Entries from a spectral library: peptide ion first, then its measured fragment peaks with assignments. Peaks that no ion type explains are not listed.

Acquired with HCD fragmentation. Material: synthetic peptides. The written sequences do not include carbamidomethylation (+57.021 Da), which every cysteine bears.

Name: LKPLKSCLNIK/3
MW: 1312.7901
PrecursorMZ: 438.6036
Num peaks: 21
129.102 662 y1-H2O
130.086 16 y1-NH3
147.113 36 y1
183.149 97 internal-PL-CO
211.144 60 internal-PL
225.160 19 b2-NH3
242.186 72 b2
260.195 12 y2
339.238 23 b3
358.211 27 y9+++
400.909 24 y10+++
431.744 73 y7++
488.286 56 y8++
527.806 31 b9++
536.812 999 y9++
600.862 39 y10++
647.351 19 y5
716.380 14 y6-H2O
734.384 122 y6
862.481 144 y7
975.569 30 y8
Confidence: 0.99

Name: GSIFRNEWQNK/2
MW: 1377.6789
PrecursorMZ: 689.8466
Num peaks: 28
129.102 822 y1-H2O
130.086 203 y1-NH3
147.113 327 y1
159.092 278 W immonium
240.134 213 b3-H2O
244.129 261 y2-NH3
258.145 93 b3
261.156 765 y2
371.204 146 y3-H2O
372.188 296 y3-NH3
389.213 106 y3
561.316 147 b5
575.294 177 y4
617.819 98 y9++
675.356 118 b6
680.840 141 p-H2O++
681.335 568 p-NH3++
776.406 218 a7
804.400 999 b7
962.490 172 a8
974.477 124 y7
990.480 700 b8
1090.543 352 a9
1104.523 133 y8-NH3
1118.538 747 b9
1121.551 125 y8
1204.589 88 a10
1232.582 253 b10
Confidence: 0.99